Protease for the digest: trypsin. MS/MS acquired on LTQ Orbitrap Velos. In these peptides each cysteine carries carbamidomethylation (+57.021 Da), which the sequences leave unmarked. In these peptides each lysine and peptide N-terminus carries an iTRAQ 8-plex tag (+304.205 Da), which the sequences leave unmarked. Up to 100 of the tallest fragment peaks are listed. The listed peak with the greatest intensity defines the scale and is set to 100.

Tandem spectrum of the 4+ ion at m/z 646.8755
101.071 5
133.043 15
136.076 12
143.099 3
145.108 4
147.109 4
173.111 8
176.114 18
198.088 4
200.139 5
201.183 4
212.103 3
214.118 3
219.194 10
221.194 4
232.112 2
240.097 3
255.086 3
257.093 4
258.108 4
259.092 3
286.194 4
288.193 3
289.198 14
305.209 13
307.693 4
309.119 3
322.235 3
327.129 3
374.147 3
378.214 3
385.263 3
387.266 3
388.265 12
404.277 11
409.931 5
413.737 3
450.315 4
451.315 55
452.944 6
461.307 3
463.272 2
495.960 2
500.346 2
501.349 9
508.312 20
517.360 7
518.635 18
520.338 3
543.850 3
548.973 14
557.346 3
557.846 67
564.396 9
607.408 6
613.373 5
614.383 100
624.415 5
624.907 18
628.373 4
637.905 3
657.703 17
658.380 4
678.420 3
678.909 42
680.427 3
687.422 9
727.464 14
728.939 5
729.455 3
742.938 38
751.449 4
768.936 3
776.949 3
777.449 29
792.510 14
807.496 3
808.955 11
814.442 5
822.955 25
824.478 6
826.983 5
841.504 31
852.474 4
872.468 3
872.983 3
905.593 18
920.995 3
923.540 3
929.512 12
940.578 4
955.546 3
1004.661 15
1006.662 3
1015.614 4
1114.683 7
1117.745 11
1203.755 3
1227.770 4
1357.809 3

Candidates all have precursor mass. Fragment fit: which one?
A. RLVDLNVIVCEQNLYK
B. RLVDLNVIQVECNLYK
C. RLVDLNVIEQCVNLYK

The peptide is RLVDLNVIEQCVNLYK (C). How many b and y ions match? 12 for A, 13 for B and 16 for C.

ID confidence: very high
Ions assigned: imm. Q (101.071), imm. C(cam) (133.043), imm. Y (136.076), NV internal (214.118), EQ-H2O internal (240.097), EQ internal (258.108), whole tag (305.209), y2^2 (307.693), CVN internal (374.147), y1 (451.315), b1 (461.307), b6^2 (508.312), b7^2 (557.846), y2 (614.383), b9^2 (678.909), y3 (727.464), b10^2 (742.938), b11-NH3^2 (814.442), b11^2 (822.955), y4-NH3 (824.478), y4 (841.504), b13-NH3^2 (920.995), y5-NH3 (923.540), b13^2 (929.512), y5 (940.578), b6 (1015.614), b7 (1114.683), b8 (1227.770)